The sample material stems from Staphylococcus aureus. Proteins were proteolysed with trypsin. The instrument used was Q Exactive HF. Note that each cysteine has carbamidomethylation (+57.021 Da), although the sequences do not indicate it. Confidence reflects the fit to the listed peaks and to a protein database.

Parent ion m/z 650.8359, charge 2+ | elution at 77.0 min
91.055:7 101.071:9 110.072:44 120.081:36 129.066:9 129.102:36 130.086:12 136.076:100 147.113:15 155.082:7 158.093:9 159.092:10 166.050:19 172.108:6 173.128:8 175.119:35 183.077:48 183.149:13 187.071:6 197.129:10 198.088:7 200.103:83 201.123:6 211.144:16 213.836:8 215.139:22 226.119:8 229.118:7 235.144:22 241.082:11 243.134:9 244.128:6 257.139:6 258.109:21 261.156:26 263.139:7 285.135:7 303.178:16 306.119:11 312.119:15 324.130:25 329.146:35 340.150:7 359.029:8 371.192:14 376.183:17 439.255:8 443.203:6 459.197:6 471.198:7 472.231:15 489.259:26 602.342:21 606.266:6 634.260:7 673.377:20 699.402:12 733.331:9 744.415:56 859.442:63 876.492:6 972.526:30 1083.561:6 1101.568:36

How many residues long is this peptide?
Residues: 12.

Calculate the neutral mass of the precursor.
1299.657 Da, which is the difference m/z − 1.00728 multiplied by 2.

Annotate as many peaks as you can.
101.071 (Q immonium), 129.066 (GA internal), 158.093 (y1-17), 159.092 (W immonium), 172.108 (a2), 175.119 (y1), 183.077 (b2-17), 187.071 (DA internal), 200.103 (b2), 201.123 (ID-28 internal), 215.139 (EI-28 internal), 229.118 (ID internal), 243.134 (EI internal), 258.109 (QE internal), 303.178 (y3), 312.119 (b3-17), 329.146 (b3), 371.192 (QEI internal), 472.231 (y4-17), 489.259 (y4), 602.342 (y5), 673.377 (y6), 744.415 (y7), 859.442 (y8), 972.526 (y9), 1083.561 (y10-18), 1101.568 (y10)

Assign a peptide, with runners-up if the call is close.
AQEIDAALWGAR, 0.99

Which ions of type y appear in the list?
y1, y3, y4, y5, y6, y7, y8, y9 and y10.

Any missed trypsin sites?
None.

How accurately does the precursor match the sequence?
Theory gives m/z 650.8359; the error is then +0.1 ppm.